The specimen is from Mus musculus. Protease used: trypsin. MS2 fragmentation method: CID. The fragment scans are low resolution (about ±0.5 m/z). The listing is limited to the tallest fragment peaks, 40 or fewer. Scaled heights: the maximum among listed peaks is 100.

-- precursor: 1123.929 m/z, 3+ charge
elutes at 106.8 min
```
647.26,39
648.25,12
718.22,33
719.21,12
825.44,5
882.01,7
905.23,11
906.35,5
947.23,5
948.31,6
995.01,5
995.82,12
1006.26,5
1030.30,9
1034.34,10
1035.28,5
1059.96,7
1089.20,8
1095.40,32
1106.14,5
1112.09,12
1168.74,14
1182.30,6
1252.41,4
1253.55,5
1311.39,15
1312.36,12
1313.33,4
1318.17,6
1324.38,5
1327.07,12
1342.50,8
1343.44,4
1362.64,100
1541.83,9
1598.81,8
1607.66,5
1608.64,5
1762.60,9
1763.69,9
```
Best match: (+229.16)-ISDQQFFSEPQLINIQAFSTQAPYVLR
Reliability: probable, 90%
Alternatives: -
PTMs: a TMT 6/10/11-plex tag on the N-terminus
Molecular formula: C152[13C]4H238N37[15N]O45
Theoretical neutral mass: 3368.7608 Da
Matched intensity: 80%
Cleavages seen: 12 of 26
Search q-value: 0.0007
Protein's organism: Mus musculus
Neutral mass: 3368.765 Da
Residues whose order the peaks leave open: I1-F6, P10-I13, N14-I15, A17-F18, T20-Q21, P23-V25, L26-R27
Fragment ions: 647.26 (y5), 718.22 (y6 +A), 947.23 (y8 +TQ), 1034.34 (y9 +S), 1252.41 (y11 +AF), 1607.66 (y14 +NIQ), 1030.30 (y18^2), 948.31 (b6), 1095.40 (b7 +F), 1182.30 (b8 +S), 1311.39 (b9 +E), 1762.60 (b13), 882.01 (b13^2), 995.82 (b15^2 +NI), 1168.74 (b18^2 +QAF), 1327.07 (b21^2 +STQ), 1362.64 (b22^2 +A), 1541.83 (b25^2 +PYV), 1253.55 (b20-H2O^2), 648.25 (y5 isotope), 719.21 (y6 isotope), 1035.28 (y9 isotope), 1312.36 (b9 isotope), 1608.64 (y14 isotope), 1763.69 (b13 isotope)